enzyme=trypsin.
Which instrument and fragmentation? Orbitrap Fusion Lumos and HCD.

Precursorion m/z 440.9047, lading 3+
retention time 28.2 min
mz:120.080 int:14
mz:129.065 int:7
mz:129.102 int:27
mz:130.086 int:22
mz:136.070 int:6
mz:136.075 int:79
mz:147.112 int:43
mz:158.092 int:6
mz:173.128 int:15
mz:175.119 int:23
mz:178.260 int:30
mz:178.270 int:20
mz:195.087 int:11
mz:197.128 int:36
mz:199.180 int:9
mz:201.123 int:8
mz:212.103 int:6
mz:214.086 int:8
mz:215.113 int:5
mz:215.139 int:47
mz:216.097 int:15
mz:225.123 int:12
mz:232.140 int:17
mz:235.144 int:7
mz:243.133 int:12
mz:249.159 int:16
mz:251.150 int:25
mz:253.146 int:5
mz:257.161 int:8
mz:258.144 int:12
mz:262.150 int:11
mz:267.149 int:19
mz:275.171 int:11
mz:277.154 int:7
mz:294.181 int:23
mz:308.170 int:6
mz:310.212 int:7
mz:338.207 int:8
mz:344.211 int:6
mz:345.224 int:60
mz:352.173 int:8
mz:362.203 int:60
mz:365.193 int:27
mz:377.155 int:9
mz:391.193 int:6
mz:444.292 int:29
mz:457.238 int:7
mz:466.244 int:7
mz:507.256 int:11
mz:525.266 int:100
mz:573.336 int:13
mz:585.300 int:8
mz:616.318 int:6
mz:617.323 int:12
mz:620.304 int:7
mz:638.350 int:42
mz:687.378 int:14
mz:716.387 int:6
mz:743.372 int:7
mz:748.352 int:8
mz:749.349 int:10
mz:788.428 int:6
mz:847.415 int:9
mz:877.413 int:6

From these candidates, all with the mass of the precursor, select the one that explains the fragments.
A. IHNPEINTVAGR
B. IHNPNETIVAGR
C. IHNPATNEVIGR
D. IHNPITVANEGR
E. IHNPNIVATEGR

Result: C, IHNPATNEVIGR. The matched b and y ions number 4 for A, 4 for B, 10 for C, 4 for D and 5 for E.

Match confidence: very high
Identified fragments:
m/z 158.092: y1-NH3
m/z 175.119: y1
m/z 215.113: y2-NH3
m/z 232.140: y2
m/z 251.150: b2
m/z 345.224: y3
m/z 365.193: b3
m/z 444.292: y4
m/z 573.336: y5
m/z 616.318: b6-H2O
m/z 687.378: y6
m/z 788.428: y7
m/z 877.413: b8